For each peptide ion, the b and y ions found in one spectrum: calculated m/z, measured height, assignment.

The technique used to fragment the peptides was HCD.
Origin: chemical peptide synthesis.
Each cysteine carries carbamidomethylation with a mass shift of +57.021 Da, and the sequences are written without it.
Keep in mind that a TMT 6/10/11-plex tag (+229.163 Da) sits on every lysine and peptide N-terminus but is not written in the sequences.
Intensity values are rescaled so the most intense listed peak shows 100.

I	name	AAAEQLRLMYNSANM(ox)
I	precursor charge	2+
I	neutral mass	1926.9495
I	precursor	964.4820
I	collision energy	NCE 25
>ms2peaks
166.053	10 y1
280.096	42 y2
301.207	23 b1
351.133	8 y3
372.244	21 b2
438.165	13 y4
443.282	16 b3
485.288	4 b7 2+
552.208	14 y5
572.324	21 b4
607.350	7 b9 2+
688.882	6 b10 2+
700.383	10 b5
715.272	13 y6
745.903	21 b11 2+
789.419	21 b12 2+
813.467	11 b6
824.938	33 b13 2+
881.959	100 b14 2+
969.568	10 b7
1082.652	6 b8
1115.497	8 y9
1213.693	11 b9
1228.581	5 y10
1376.756	7 b10
//

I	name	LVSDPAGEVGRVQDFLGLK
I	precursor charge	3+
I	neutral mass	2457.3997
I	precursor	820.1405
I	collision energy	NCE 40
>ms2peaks
343.254	50 b1
376.276	29 y1
442.323	24 b2
489.360	8 y2
529.355	10 b3
546.381	30 y3
644.382	100 b4
652.898	1 y9 2+
655.867	4 b11 2+
659.465	12 y4
681.409	2 y10 2+
730.943	12 y11 2+
741.434	2 b5
769.430	2 b13 2+
795.464	1 y12 2+
806.534	31 y5
812.472	7 b6
823.975	3 y13 2+
826.944	16 b14 2+
859.494	2 y14 2+
869.493	7 b7
900.478	2 b15 2+
908.020	88 y15 2+
921.561	8 y6
957.020	3 b16 2+
965.533	2 y16 2+
985.531	3 b17 2+
998.536	14 b8
1009.049	4 y17 2+
1042.073	2 b18 2+
1049.619	7 y7
1058.584	7 y18 2+
1097.604	3 b9
1148.688	6 y8
1154.625	2 b10
1304.789	2 y9
1361.810	1 y10
1815.033	2 y15
//

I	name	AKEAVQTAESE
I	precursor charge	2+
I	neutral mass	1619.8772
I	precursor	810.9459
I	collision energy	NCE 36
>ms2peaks
148.060	10 y1
235.092	19 y2
301.207	5 b1
364.135	2 y3
479.310	43 b5 2+
543.340	100 b6 2+
593.863	79 b7 2+
629.382	56 b8 2+
658.465	5 b2
693.903	62 b9 2+
737.419	18 b10 2+
787.508	12 b3
858.545	20 b4
957.613	21 b5
1085.672	12 b6
1186.720	5 b7
1257.757	3 b8
1386.799	2 b9
//

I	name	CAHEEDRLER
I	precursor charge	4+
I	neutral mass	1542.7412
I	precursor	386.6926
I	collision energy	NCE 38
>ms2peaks
175.119	77 y1
287.177	42 y4 2+
299.652	21 b3 2+
304.162	23 y2
344.690	40 y5 2+
361.844	15 y8 3+
364.173	12 b4 2+
376.508	3 b7 3+
390.201	100 b1
409.212	19 y6 2+
417.246	22 y3
428.695	5 b5 2+
461.238	56 b2
473.733	55 y7 2+
486.208	5 b6 2+
542.263	17 y8 2+
577.781	8 y9 2+
598.297	8 b3
//

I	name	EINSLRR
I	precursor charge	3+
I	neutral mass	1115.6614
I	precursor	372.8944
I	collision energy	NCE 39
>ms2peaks
175.119	100 y1
222.656	10 y3 2+
266.172	8 y4 2+
323.193	6 y5 2+
331.220	24 y2
359.213	74 b1
379.735	25 y6 2+
444.304	10 y3
472.297	29 b2
531.336	3 y4
586.340	16 b3
645.379	6 y5
673.372	7 b4
//

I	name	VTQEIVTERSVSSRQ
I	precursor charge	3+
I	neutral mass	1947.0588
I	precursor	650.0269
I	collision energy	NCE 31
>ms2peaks
410.225	100 y7 2+
631.347	100 y11 2+
687.387	100 b4
//